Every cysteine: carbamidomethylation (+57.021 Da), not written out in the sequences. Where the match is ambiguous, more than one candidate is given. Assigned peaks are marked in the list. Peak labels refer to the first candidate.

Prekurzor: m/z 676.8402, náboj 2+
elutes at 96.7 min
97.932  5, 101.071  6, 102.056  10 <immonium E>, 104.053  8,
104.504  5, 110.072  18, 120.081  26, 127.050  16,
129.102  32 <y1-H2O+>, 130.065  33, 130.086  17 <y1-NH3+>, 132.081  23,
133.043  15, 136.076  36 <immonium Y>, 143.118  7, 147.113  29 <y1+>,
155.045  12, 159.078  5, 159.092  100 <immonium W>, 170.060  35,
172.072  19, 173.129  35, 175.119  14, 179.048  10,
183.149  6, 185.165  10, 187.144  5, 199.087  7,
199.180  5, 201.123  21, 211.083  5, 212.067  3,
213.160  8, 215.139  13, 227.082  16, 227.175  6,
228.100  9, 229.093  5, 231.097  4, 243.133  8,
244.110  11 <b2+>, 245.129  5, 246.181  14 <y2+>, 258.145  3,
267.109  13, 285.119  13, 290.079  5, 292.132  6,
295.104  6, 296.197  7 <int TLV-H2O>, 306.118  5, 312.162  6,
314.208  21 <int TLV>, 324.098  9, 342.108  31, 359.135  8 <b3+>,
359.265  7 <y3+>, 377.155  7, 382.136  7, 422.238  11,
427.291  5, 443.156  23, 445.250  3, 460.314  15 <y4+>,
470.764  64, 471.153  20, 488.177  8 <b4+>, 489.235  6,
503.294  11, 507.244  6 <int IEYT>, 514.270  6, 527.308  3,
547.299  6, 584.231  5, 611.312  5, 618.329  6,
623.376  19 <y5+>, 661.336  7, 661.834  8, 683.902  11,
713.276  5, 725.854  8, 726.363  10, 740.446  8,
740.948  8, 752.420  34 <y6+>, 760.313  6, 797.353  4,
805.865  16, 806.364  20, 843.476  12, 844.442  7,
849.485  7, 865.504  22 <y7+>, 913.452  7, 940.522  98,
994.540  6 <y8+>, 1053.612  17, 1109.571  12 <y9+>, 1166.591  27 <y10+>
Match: WGDEIEYTLVK
How sure: confident, 99%
Elemental formula: C63H93N13O20
Calculated mass: 1351.6660 Da
Error: -0.1 ppm
Explained intensity: 31%
From protein: Glutamate--cysteine ligase (NEMVEDRAFT_v1g180776, A7RQE0)
Protein positions: 47-57
Protein's organism: Nematostella vectensis
Neutral mass: 1351.666 Da
Residues whose order the peaks leave open: none

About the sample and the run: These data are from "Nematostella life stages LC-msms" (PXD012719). The sample was prepared from Nematostella vectensis. Protein digestion was performed with trypsin. Acquisition: HCD on Q Exactive.